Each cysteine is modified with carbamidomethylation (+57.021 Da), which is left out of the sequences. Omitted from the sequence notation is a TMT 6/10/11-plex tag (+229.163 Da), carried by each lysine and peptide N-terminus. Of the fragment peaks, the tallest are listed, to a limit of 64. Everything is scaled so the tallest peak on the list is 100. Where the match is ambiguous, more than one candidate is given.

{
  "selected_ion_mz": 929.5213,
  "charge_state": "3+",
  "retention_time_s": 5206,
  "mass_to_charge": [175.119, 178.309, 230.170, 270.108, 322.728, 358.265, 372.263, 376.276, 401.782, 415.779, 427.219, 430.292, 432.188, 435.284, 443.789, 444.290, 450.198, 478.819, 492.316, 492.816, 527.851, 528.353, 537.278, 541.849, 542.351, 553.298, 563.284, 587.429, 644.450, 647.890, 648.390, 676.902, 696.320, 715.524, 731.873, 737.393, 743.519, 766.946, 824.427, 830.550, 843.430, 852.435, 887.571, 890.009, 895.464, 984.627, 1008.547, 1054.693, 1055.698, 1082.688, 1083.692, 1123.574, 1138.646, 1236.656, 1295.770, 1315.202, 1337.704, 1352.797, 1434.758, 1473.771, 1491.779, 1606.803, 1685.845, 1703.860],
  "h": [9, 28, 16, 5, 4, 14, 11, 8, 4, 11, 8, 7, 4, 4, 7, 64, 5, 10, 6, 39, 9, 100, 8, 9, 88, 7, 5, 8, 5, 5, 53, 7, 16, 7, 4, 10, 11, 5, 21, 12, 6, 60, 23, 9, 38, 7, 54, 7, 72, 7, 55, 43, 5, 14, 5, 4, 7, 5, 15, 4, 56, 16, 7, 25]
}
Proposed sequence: KGVSGPVPN(+0.98)GPTLDIASSLYQAR, 0.99
PTMs: deamidation on N9
Elemental formula: C118[13C]8H206N30[15N]2O38
Error: +1.5 ppm
Bond coverage: 19 of 22
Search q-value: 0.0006
Order taken from the database: S18-L19, Y20-A22
Peak assignments:
175.119  y1
230.170  intact tag
270.108  int(PN(+0.98)G)
322.728  b2 2+
372.263  b3 2+
415.779  b4 2+
427.219  int(PTLD)
435.284  b5-H2O 2+
444.290  b5 2+
492.816  b6 2+
537.278  y4
542.351  b7 2+
563.284  int(PVPN(+0.98)GP)
587.429  b1
644.450  b2
648.390  b9 2+
676.902  b10 2+
715.524  a3
737.393  y6
743.519  b3
766.946  b12-H2O 2+
824.427  y7
830.550  b4
843.430  y16-H2O 2+
852.435  y16 2+
887.571  b5
890.009  b14 2+
895.464  y8
984.627  b6
1008.547  y9
1055.698  a7
1083.692  b7
1123.574  y10
1236.656  y11
1295.770  b9
1337.704  y12
1352.797  b10
1434.758  y13
1473.771  y14-H2O
1491.779  y14
1606.803  y15
1685.845  y16-H2O
1703.860  y16

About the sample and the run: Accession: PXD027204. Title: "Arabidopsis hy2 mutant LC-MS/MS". The sample was taken from Arabidopsis thaliana. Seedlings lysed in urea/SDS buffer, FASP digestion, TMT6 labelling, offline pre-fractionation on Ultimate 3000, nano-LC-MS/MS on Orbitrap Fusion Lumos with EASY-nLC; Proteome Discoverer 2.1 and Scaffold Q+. Experimental condition: strain: Col-4; material: seedlings; genotype: wild type; medium: half-strength Murashige and Skoog, 1% sucrose, agar; fraction: 5. Enzyme used for proteolysis: trypsin. MS2 spectra: HCD, acquired on Orbitrap Fusion Lumos.